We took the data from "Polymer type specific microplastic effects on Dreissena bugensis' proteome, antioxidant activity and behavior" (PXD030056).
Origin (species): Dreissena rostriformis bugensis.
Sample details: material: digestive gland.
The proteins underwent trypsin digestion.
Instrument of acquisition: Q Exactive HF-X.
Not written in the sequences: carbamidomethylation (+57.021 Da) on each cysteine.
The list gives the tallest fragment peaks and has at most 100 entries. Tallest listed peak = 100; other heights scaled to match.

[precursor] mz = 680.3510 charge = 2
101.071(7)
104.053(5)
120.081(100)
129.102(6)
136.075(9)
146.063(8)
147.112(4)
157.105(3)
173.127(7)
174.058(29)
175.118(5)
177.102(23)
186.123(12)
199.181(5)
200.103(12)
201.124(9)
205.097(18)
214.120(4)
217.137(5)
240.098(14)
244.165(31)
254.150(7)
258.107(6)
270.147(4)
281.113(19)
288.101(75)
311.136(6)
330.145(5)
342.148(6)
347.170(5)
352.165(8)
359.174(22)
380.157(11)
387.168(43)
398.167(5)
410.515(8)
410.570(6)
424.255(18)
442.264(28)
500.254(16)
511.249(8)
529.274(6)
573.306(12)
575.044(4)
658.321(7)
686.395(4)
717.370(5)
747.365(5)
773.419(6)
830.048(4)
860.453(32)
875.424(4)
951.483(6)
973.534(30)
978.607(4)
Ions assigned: y1 (147.112), y2 (244.165), y4 (442.264), y5 (573.306), y6 (686.395), y7 (773.419), y8 (860.453), y9 (973.534), b1 (174.058), b2 (288.101), b3 (387.168), b4 (500.254), y1-H2O (129.102), y4-H2O (424.255), a1 (146.063), a3 (359.174), LS-CO internal (173.127), NV-CO internal (186.123), LS internal (201.124), NV internal (214.120), MPT internal (330.145), Imm-M (104.053)
Top candidate: (ac)-MNVLSSIMPTPK
Reliability: 0.99
Modifications: acetylation on the N-terminus
Share of listed intensity explained: 54%
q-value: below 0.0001
Protein match: Clathrin/coatomer adaptor adaptin-like N-terminal domain-containing protein (DPMN_180020, A0A9D4EF66)
Residues: 1-12
Neutral mass: 1358.687 Da
Residues the ladder does not order: P9-T10